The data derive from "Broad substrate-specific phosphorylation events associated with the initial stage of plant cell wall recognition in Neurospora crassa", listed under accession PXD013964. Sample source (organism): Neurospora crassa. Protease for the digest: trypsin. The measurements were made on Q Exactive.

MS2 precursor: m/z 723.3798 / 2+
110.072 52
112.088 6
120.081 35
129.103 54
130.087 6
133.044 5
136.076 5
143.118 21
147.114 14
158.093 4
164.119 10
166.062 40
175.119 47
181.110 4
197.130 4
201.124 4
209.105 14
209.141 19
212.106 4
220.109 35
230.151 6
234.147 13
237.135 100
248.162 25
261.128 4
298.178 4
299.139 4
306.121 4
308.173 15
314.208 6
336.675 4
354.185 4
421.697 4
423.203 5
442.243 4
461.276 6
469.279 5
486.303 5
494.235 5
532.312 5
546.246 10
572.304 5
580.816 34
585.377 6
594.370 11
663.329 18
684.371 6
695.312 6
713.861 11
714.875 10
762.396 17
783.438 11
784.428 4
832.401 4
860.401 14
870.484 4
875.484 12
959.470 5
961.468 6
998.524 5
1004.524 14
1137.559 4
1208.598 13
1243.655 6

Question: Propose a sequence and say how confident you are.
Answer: AVDREIVSQC(cam)IR (very high)

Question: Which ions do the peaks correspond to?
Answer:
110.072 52 ?
112.088 6 R-NH3 immonium
120.081 35 ?
129.103 54 ?
130.087 6 ?
133.044 5 C(cam) immonium
136.076 5 ?
143.118 21 a2
147.114 14 ?
158.093 4 y1-NH3
164.119 10 ?
166.062 40 ?
175.119 47 y1
181.110 4 ?
197.130 4 ?
201.124 4 ?
209.105 14 ?
209.141 19 ?
212.106 4 ?
220.109 35 ?
230.151 6 ?
234.147 13 ?
237.135 100 ?
248.162 25 ?
261.128 4 ?
298.178 4 ?
299.139 4 ?
306.121 4 ?
308.173 15 ?
314.208 6 ?
336.675 4 ?
354.185 4 ?
421.697 4 ?
423.203 5 ?
442.243 4 b4
461.276 6 ?
469.279 5 ?
486.303 5 ?
494.235 5 ?
532.312 5 ?
546.246 10 ?
572.304 5 y9-NH3++
580.816 34 y9++
585.377 6 ?
594.370 11 ?
663.329 18 y5
684.371 6 b6
695.312 6 ?
713.861 11 ?
714.875 10 p-NH3++
762.396 17 y6
783.438 11 b7
784.428 4 ?
832.401 4 ?
860.401 14 ?
870.484 4 ?
875.484 12 y7
959.470 5 ?
961.468 6 ?
998.524 5 b9
1004.524 14 y8
1137.559 4 ?
1208.598 13 ?
1243.655 6 ?

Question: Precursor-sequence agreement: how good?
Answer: By calculation the m/z is 723.3801, which means an error of -0.4 ppm.

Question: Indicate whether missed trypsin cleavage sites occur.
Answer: Missed after R4; count 1.

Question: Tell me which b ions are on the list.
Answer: b4, b6, b7 and b9.

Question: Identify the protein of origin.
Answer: Fatty acid synthase subunit alpha (cel-1, V5IMT9), residues 421 to 432.